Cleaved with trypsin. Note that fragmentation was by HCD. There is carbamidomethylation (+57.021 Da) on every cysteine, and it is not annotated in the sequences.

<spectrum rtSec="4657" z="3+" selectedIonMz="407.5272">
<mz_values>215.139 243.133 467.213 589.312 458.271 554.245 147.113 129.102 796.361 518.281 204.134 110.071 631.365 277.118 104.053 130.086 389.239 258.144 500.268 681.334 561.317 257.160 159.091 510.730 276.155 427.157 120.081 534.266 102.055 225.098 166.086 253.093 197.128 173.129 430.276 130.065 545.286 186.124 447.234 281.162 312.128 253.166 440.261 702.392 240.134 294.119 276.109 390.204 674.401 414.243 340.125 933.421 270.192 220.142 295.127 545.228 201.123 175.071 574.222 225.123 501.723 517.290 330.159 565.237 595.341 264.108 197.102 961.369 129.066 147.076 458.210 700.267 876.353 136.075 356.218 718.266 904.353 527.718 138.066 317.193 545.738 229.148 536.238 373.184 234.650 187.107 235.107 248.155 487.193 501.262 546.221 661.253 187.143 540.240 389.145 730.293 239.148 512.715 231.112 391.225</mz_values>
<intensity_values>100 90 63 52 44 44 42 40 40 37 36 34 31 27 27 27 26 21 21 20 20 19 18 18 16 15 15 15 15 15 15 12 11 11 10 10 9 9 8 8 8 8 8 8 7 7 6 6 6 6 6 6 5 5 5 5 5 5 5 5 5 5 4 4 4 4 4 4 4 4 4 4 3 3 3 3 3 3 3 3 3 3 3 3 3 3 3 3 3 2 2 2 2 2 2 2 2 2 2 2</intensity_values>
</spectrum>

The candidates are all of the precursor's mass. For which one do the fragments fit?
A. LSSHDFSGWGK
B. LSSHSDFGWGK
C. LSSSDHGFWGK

LSSHDFSGWGK, choice A. Matching the b and y ions to the spectrum gives 12 for A, 9 for B and 7 for C.

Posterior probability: 0.99
Matched peaks: y1 (147.113); y2 (204.134); y4 (447.234); y5 (534.266); y6 (681.334); y7 (796.361); y8 (933.421); y8++ (467.213); y9++ (510.730); y10++ (554.245); b2 (201.123); b5 (540.240); y1-H2O (129.102); y1-NH3 (130.086); y2-H2O (186.124); y2-NH3 (187.107); y3-NH3 (373.184); y8-H2O++ (458.210); y9-H2O++ (501.723); y10-NH3++ (545.738); a2 (173.129); internal-SSH-H2O (294.119); internal-SSH (312.128); internal-SHD (340.125); internal-SSHD (427.157); internal-SHDF (487.193); immonium H (110.071); immonium F (120.081); immonium W (159.091)